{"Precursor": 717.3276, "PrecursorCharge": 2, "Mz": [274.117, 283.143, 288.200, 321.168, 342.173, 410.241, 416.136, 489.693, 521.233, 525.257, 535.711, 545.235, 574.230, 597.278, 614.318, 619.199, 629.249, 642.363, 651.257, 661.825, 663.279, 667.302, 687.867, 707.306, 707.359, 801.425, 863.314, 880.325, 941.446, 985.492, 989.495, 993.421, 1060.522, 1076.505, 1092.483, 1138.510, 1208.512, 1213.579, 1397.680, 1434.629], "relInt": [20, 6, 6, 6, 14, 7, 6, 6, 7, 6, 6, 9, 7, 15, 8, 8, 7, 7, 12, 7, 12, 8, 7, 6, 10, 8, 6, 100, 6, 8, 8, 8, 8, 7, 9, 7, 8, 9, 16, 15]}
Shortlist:
1. NQVVIPSC[Carbamidomethyl]C[Carbamidomethyl]NDK, probability 0.90
Modified residues: carbamidomethylation on C8 and carbamidomethylation on C9; Share of listed intensity explained: 33%; Bonds covered: 3 of 11; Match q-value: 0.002; Source protein: ADP-ribosylation factor-binding protein GGA2 (Gga2, Q6P5E6); Taxon: Mus musculus; Observed mass: 1432.641 Da
Fragment ions:
b3 342.173
internal PSC[Carbamidomethyl]C[Carbamidomethyl]N 619.199
y7-NH3 863.314
y7 880.325
y8 993.421
y9 1092.483

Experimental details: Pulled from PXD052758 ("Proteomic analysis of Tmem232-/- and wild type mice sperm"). Species sampled: Mus musculus. Experimental condition: material: sperm from caudal epididymis; time: 8 weeks old; multiplexed genotypes: Tmem232 knockout and wild type. Enzymatic digestion was performed using trypsin. Instrument for these spectra: timsTOF Pro. Charge deconvolution was applied to those fragments whose charge was readable.